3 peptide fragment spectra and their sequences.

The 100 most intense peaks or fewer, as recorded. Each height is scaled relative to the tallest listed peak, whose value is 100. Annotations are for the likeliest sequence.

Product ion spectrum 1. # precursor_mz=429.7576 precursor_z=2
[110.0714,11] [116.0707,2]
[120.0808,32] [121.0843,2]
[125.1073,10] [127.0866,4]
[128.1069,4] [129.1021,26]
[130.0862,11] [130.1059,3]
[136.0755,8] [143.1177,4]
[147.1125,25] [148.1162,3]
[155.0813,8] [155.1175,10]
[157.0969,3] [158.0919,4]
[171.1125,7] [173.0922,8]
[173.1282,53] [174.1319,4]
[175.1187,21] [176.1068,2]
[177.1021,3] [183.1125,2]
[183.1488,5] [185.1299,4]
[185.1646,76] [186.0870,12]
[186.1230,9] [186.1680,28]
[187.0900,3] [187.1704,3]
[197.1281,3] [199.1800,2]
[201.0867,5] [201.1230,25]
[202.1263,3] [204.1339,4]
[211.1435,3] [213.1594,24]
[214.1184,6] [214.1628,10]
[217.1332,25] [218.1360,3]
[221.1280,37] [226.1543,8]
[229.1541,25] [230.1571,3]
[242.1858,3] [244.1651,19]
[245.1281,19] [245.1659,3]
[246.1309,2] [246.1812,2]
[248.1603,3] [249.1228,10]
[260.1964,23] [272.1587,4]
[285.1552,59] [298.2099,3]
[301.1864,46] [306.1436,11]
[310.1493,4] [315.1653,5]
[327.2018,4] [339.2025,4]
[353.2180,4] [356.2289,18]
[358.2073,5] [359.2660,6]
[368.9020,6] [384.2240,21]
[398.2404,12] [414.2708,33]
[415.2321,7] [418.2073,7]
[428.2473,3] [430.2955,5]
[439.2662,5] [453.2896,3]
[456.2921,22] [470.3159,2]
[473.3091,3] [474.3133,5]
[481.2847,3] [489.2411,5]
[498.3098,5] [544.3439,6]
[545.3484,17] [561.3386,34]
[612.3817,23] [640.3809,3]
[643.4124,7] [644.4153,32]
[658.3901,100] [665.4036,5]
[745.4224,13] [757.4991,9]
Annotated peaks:
* 147.11 = y1
* 244.17 = y2
* 301.19 = y3
* 414.27 = y4
* 561.34 = y5
* 658.39 = y6
* 745.42 = y7
* 201.12 = b2
* 129.10 = y1-18
* 130.09 = y1-17
* 226.15 = y2-18
* 183.11 = b2-18
* 173.13 = a2
* 415.23 = int. PFLG
* 120.08 = immonium F
* 121.08 = immonium F iso1
* 130.11 = y1-18 iso1
* 148.12 = y1 iso1
* 174.13 = a2 iso1
* 202.13 = b2 iso1
* 245.17 = y2 iso1
Best candidate: LSPFLGPK [0.99]
Modified residues: none; Formula: C42H67N9O10; Share of listed intensity explained: 36%; Backbone bonds with an ion: 7 of 7; Protein: Uncharacterized protein LOC118274605 (LOC118274605, A0A9R0EP52); Observed mass: 857.501 Da; Order not shown by the fragments: none

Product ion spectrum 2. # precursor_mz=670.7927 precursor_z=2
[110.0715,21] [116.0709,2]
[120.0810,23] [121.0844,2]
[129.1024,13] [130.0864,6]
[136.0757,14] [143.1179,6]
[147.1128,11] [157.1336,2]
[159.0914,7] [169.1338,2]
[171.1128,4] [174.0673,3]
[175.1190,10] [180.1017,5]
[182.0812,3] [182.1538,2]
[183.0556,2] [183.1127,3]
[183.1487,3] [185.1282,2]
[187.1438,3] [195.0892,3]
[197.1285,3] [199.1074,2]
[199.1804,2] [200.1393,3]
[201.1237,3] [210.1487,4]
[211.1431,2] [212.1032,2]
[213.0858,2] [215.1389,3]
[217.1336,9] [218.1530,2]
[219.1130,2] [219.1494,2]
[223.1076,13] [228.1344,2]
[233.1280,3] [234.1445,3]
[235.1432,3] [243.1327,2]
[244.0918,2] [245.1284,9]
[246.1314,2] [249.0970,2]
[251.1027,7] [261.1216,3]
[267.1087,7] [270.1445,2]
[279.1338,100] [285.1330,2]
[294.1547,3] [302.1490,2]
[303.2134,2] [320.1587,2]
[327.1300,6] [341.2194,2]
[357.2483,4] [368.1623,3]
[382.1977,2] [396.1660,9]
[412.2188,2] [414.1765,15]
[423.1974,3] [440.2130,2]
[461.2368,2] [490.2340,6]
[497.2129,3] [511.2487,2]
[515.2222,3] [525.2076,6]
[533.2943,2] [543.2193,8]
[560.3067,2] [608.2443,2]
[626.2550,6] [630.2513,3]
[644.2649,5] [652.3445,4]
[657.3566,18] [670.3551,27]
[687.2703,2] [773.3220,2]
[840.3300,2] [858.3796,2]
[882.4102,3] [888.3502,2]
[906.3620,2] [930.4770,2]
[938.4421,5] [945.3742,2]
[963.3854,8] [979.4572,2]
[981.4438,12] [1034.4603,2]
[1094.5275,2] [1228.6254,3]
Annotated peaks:
* 182.08 = y1
* 279.13 = y2
* 414.18 = b3
* 543.22 = b4
* 644.26 = b5
* 906.36 = b7
* 963.39 = b8
* 261.12 = y2-18
* 525.21 = b4-18
* 626.26 = b5-18
* 773.32 = b6-18
* 888.35 = b7-18
* 945.37 = b8-18
* 515.22 = a4
* 169.13 = int. VP-28
* 197.13 = int. VP
* 249.10 = int. HE-18
* 267.11 = int. HE
* 285.13 = int. FH
* 110.07 = immonium H
* 120.08 = immonium F
* 136.08 = immonium Y
* 121.08 = immonium F iso1
Best candidate: EFHETFDGVPY [0.95]
Modified residues: none; Formula: C63H81N13O20; Share of listed intensity explained: 43%; Backbone bonds with an ion: 7 of 10; Observed mass: 1339.571 Da; Order not shown by the fragments: E1-H3, F6-D7

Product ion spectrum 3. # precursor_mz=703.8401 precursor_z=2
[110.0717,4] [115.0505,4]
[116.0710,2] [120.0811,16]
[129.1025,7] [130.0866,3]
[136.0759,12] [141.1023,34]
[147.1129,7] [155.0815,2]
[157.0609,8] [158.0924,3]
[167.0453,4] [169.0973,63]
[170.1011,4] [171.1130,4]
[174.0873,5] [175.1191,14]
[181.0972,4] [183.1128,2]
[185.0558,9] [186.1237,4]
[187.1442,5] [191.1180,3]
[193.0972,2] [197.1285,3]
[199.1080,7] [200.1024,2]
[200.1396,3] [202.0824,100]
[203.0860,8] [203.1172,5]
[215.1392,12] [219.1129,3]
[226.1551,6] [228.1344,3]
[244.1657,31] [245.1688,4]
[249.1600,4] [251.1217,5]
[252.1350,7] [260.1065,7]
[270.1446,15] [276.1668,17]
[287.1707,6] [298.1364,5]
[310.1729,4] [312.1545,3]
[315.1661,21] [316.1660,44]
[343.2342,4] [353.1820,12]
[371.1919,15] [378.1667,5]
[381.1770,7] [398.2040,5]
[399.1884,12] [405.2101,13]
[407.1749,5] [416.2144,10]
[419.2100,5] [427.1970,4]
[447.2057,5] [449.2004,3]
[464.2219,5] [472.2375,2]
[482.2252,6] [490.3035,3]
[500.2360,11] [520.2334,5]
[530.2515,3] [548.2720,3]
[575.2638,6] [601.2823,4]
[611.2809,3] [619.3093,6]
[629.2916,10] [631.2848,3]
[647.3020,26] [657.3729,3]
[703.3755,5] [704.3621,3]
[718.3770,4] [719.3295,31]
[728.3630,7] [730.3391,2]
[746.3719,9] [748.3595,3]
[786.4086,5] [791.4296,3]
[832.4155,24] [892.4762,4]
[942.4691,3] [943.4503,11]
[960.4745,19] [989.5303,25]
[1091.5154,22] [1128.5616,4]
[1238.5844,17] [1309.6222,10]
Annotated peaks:
* 175.12 = y1
* 276.17 = y2
* 405.21 = y3
* 520.23 = y4
* 719.33 = y6
* 832.42 = y7
* 960.47 = y8
* 1091.52 = y9
* 1238.58 = y10
* 1309.62 = y11
* 169.10 = b2
* 316.17 = b3
* 447.21 = b4
* 575.26 = b5
* 158.09 = y1-17
* 942.47 = y8-18
* 943.45 = y8-17
* 611.28 = y10-17^2+
* 141.10 = a2
* 419.21 = a4
* 407.17 = int. FMQ
* 120.08 = immonium F
* 170.10 = b2 iso1
Best candidate: PAFMQIAQDETR [0.99]
Modified residues: none; Formula: C60H95N17O20S; Share of listed intensity explained: 39%; Backbone bonds with an ion: 10 of 11; Observed mass: 1405.666 Da; Order not shown by the fragments: A7-Q8

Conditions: Species listed for the study: Spodoptera frugiperda and Trichoplusia ni. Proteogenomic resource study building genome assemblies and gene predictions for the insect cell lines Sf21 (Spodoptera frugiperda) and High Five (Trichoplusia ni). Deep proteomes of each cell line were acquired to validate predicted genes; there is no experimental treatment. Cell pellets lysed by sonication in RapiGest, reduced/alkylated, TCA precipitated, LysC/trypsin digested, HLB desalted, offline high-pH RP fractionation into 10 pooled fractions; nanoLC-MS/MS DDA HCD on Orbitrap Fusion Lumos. Digestion enzyme: trypsin. Note that fragments of known charge are reported as if singly charged.